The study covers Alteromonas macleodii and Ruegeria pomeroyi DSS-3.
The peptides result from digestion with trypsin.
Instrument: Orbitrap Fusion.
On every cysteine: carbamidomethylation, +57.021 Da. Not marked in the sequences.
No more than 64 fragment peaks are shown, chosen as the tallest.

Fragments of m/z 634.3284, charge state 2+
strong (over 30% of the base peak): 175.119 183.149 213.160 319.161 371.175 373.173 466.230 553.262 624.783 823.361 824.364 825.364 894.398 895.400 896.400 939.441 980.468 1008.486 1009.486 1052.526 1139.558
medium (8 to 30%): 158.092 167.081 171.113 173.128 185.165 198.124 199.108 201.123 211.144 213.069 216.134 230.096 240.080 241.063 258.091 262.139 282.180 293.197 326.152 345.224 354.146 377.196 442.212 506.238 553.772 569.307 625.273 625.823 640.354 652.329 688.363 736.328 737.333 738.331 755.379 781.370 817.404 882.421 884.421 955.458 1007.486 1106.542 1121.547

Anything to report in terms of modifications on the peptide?
Modifications to report: none.

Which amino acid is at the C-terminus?
Residue: lysine (K).

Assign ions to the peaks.
y2 +DK	262.139
y3 +G	319.161
y4 +F	466.230
y5 +S	553.262
y6 +V	652.329
y7 +E	781.370
y8 +T	882.421
y9 +G	939.441
y10 +L	1052.526
y11 +S	1139.558
b2 +KS	216.134
b11	1121.547
b2-H2O	198.124
b2-NH3	199.108
precursor-NH3²⁺	625.823

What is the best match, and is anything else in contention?
1) KSLGTEVSFGDK (confident)
Further peaks fit a co-eluting peptide: CPLASTEEMAR, charge 2, m/z 632.79; its peaks: y1 175.119, b2 258.091, b3 371.175, y3 377.196, b4 442.212, y4 506.238, y6 736.328, y7 823.361, y8 894.398, y9 1007.486